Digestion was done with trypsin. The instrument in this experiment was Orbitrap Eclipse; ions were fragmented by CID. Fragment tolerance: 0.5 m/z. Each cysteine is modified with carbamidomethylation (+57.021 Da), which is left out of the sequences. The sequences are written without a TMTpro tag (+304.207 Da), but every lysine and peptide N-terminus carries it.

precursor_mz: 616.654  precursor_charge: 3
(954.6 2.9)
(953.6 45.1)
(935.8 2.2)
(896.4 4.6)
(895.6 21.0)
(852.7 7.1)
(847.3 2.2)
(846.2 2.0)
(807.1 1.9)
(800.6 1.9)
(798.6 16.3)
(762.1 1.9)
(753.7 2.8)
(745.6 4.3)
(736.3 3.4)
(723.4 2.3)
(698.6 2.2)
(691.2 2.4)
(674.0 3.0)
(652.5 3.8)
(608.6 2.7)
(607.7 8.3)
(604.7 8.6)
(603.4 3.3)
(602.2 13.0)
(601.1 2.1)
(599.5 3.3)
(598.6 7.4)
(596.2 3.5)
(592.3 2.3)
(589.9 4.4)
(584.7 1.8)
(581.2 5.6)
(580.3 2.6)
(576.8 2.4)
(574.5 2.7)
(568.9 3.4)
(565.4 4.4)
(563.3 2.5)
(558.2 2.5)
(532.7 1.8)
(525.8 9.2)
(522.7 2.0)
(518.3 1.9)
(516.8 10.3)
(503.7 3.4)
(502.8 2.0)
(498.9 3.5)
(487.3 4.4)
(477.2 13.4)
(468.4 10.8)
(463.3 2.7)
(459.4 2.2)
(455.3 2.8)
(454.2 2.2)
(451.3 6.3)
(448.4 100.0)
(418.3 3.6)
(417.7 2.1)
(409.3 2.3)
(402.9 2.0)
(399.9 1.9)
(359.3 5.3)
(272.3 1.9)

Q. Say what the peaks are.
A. 451.3 (y3 +EFR); 580.3 (y4 +E); 798.6 (y6 +SM); 895.6 (y7 +P); 448.4 (y7 2+); 418.3 (b1 +I); 953.6 (b5); 477.2 (b5 2+); 525.8 (b6 2+ +P); 468.4 (b5-H2O 2+); 516.8 (b6-H2O 2+); 896.4 (y7 13C); 954.6 (b5 13C)

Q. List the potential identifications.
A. {"IMTFRPSMEEFR": "90%"}